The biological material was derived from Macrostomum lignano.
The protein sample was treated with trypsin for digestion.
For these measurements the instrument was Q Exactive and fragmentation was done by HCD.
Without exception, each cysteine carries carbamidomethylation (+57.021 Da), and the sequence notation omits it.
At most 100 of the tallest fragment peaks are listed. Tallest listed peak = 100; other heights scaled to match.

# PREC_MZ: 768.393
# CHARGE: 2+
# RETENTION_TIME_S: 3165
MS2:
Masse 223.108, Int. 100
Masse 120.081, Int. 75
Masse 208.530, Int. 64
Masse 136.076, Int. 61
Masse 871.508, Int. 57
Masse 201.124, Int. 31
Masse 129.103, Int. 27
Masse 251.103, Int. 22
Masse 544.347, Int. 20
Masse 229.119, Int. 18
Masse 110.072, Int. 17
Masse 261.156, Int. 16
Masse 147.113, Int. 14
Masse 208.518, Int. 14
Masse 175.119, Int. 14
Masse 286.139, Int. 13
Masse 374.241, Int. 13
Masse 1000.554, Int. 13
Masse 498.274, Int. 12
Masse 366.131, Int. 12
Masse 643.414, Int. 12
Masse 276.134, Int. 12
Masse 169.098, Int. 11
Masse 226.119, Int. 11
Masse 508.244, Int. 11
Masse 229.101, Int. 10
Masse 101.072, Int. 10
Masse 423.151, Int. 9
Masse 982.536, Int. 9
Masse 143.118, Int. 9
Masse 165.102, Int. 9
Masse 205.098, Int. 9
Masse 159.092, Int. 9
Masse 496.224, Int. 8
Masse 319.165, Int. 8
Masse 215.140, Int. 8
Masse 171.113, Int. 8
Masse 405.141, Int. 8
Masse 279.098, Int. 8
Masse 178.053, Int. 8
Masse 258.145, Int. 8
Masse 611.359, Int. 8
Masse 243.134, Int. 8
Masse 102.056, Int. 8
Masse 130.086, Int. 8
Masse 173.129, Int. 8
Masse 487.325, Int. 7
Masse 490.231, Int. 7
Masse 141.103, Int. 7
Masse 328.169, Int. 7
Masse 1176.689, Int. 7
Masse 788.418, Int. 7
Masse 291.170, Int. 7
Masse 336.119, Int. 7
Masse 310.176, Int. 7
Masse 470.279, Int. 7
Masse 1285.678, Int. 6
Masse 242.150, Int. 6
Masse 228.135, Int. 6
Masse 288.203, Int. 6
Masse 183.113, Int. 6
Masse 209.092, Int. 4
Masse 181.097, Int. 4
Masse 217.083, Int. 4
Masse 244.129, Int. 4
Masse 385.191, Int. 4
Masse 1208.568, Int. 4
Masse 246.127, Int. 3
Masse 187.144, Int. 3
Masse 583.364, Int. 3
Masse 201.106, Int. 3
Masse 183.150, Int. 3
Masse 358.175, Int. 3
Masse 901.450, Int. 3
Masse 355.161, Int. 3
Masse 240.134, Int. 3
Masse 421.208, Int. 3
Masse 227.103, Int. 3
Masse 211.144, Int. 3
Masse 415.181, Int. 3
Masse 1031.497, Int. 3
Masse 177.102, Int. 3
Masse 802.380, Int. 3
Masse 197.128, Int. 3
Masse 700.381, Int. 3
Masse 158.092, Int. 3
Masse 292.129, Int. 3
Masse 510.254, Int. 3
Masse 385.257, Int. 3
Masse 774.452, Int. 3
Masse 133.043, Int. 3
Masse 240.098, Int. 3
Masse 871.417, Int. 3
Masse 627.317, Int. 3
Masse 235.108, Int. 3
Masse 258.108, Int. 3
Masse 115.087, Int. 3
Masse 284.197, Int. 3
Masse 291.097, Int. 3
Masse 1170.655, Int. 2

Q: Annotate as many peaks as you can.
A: y1 (147.113) | y2 (261.156) | y3 (374.241) | y4 (487.325) | y5 (544.347) | y6 (643.414) | y7 (774.452) | y8 (871.508) | y9 (1000.554) | y11 (1170.655) | y12 (1285.678) | b2 (251.103) | b3 (366.131) | b4 (423.151) | y1-18 (129.103) | y1-17 (130.086) | y2-17 (244.129) | y9-18 (982.536) | b4-18 (405.141) | a2 (223.108) | internal-GLL (284.197) | internal-DGL (286.139) | internal-PMV (328.169) | internal-YDG (336.119) | internal-PMVG (385.191) | internal-DGLE (415.181) | internal-PMVGL (498.274) | internal-PMVGLL (611.359) | Imm-E (102.056) | Imm-Y (136.076)

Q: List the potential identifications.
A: SYDGLEPMVGLLNK
Assignment confidence: 99%